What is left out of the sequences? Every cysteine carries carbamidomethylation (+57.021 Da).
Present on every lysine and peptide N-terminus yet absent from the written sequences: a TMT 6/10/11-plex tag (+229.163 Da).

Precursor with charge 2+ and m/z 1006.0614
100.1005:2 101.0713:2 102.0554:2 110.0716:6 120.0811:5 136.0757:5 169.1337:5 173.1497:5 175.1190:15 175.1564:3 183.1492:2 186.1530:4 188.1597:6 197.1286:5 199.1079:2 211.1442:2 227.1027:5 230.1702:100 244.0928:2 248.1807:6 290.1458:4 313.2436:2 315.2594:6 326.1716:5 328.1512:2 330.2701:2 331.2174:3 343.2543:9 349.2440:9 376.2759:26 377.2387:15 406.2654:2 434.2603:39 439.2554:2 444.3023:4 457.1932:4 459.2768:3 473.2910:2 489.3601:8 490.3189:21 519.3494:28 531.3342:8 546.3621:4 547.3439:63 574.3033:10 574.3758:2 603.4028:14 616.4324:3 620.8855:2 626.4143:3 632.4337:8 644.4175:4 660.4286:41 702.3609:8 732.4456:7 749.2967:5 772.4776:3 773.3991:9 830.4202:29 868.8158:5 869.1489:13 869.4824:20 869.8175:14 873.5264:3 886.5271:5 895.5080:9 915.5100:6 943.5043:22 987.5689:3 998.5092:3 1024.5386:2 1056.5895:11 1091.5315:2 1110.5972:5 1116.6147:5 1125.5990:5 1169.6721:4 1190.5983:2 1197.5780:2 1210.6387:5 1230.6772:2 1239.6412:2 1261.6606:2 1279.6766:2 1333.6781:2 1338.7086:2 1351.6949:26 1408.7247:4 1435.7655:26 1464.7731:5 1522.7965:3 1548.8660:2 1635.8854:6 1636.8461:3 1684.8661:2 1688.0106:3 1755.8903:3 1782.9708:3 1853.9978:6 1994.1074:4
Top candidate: FGILPETEYEINK (99%)
PTMs: only the fixed ones; Monoisotopic mass: 2010.1079 Da; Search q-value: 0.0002; Neutral mass: 2010.108 Da
Assigned peaks: 376.28 y1; 490.32 y2; 603.40 y3; 732.45 y4; 895.51 y5; 1125.60 y7; 1351.69 y9; 1464.77 y10; 377.24 b1; 434.26 b2; 547.34 b3; 660.43 b4; 886.53 b6; 987.57 b7; 1116.61 b8; 1279.68 b9; 1408.72 b10; 473.29 y2-NH3; 1333.68 y9-H2O; 1261.66 b9-H2O; 349.24 a1; 406.27 a2; 519.35 a3; 632.43 a4; 183.15 int. LP-CO; 199.11 int. PE-CO; 211.14 int. LP; 227.10 int. PE; 328.15 int. PET; 457.19 int. PETE; 749.30 int. PETEYE; 102.06 imm(E); 120.08 imm(F); 136.08 imm(Y); 230.17 intact tag

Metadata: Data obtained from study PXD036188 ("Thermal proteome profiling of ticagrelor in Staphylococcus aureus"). The specimen is from Staphylococcus aureus. Conditions of this sample: tmt mix: ticagrelor doses and temperatures (2D thermal proteome profiling). Digestion of the proteins employed trypsin. For these measurements the instrument was Q Exactive.